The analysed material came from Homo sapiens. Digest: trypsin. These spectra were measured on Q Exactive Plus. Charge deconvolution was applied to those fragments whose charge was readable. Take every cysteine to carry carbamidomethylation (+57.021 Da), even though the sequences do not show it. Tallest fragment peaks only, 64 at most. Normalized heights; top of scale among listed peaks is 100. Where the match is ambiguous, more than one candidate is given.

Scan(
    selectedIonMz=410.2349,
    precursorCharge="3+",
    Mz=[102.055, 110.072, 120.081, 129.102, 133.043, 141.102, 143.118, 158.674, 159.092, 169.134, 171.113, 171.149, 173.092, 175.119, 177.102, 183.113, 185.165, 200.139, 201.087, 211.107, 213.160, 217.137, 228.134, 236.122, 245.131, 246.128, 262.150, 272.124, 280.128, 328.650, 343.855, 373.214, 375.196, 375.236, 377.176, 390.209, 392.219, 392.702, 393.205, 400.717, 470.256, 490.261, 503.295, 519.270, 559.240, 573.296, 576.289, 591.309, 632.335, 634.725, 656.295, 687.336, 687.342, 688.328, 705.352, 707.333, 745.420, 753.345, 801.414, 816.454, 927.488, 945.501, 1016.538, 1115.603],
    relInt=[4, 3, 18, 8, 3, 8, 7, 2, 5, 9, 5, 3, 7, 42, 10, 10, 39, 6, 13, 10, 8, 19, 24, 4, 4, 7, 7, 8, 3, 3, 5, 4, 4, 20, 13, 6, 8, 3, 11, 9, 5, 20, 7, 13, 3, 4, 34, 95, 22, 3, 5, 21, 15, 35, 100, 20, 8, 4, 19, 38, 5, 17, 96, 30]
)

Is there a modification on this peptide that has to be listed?
None.

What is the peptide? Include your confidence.
IVAEAIEKAER
Certainty: 0.99

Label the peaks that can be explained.
y(9) 1016.538, y(1) 175.119, a(2) 185.165, y(7) 816.454, y(10) 1115.603, y(5) 632.335, y(8) 945.501, y(6) 745.420, b(2) 213.160, internal AEA 272.124, y(4) 503.295, y(8)-H2O 927.488, y(3) 375.196, Imm-E 102.055, y(6)²⁺ 373.214

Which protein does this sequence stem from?
A-kinase anchor protein 11 (AKAP11, Q9UKA4), residues 1654 to 1664.

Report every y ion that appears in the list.
y1, y3, y4, y5, y6, y7, y8, y9 and y10.

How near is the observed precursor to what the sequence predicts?
From the calculated m/z, 410.2347, an error of +0.5 ppm follows.